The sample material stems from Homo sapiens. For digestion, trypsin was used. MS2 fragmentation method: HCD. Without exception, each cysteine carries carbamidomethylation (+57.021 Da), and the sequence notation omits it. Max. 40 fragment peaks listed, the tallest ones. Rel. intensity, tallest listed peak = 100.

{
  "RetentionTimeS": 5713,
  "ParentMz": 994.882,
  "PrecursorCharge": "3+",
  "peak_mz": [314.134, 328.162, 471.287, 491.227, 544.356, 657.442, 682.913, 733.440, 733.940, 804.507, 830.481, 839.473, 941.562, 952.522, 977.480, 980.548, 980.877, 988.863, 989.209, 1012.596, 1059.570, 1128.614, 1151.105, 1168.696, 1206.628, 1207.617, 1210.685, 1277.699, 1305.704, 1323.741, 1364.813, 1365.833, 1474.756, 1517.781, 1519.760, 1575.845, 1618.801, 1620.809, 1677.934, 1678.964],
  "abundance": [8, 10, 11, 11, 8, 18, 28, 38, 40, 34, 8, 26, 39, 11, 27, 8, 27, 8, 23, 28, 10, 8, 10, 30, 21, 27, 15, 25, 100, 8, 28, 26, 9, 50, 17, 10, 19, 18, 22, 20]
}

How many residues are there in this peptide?
It contains 26 residues.

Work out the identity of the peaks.
- internal PDT, 314.134
- b3, 328.162
- y7++, 471.287
- b4, 491.227
- y4, 544.356
- y5, 657.442
- y12++, 682.913
- y13++, 733.440
- y13++ 13C, 733.940
- y6, 804.507
- y15-H2O++, 830.481
- y15++, 839.473
- y7, 941.562
- precursor-H2O+++, 988.863
- precursor-NH3+++, 989.209
- y8, 1012.596
- b9, 1059.570
- y10, 1168.696
- b10, 1206.628
- a11, 1277.699
- b11, 1305.704
- y12, 1364.813
- b13, 1517.781
- b14, 1618.801
- y15, 1677.934

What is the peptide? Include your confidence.
[Carbamyl]-GVQYLIERGFVPDTPVGVAHFLLQRK (99%)

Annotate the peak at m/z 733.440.
The signal at m/z 733.440 corresponds to y13++, namely the last 13 residues (TPVGVAHFLLQRK), charge 2+.

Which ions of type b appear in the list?
b3, b4, b9, b10, b11, b13 and b14.

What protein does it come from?
IQ motif and SEC7 domain-containing protein 1 (IQSEC1, Q6DN90), residues 542 to 567.

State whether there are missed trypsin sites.
2, namely after R8 and R25.